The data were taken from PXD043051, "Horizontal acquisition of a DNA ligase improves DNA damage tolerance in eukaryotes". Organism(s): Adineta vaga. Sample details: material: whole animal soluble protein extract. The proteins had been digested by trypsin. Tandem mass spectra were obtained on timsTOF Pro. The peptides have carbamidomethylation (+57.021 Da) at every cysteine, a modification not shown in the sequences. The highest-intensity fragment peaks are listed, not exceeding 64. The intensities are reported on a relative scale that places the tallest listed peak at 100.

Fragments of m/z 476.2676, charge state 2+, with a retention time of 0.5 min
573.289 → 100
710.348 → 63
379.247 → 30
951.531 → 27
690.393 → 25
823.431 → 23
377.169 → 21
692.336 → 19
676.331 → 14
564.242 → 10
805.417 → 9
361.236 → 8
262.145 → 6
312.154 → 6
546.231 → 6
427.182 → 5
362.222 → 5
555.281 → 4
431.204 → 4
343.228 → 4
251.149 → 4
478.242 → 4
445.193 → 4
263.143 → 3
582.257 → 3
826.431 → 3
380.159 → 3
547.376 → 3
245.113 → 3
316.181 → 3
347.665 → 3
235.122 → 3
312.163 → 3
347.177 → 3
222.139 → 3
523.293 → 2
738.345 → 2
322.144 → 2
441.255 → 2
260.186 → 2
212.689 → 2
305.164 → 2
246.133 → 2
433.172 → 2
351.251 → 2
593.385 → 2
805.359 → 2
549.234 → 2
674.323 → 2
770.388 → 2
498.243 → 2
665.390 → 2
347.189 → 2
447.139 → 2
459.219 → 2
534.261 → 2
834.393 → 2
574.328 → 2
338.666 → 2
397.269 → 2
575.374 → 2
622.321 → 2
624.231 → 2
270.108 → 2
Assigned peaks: 262.145 y2, 377.169 y3, 573.289 y5, 710.348 y6, 823.431 y7, 379.247 b3, 575.374 b5, 690.393 b6, 805.417 b7, 245.113 y2-NH3, 555.281 y5-H2O, 692.336 y6-H2O, 361.236 b3-H2O, 362.222 b3-NH3, 351.251 a3, 547.376 a5, 951.531 p, 251.149 internal-LH, 312.154 internal-PVD, 427.182 internal-PVDD
Peptide: KLHPVDDK
P(correct): 0.99
Next best: none found
Mods: none
Theoretical neutral mass: 950.5185 Da
Bonds covered: 6 of 7
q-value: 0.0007